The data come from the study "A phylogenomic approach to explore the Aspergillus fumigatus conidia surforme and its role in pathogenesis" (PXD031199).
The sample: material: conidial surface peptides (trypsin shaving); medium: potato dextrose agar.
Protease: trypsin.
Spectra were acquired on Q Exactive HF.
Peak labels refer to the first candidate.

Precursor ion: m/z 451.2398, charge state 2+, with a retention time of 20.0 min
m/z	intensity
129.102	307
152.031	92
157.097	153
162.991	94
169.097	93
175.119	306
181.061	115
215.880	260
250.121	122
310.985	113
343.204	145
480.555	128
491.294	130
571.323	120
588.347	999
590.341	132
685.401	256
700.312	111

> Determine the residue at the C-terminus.
Arginine, R.

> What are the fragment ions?
y1	175.119
y6(2+)	343.204
y4	491.294
y5-NH3	571.323
y5	588.347
y6	685.401

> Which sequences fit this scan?
- ESPPKSTR 0.99

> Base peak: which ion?
At m/z 588.347: y5, corresponding to the last 5 residues (PKSTR), charge 1+.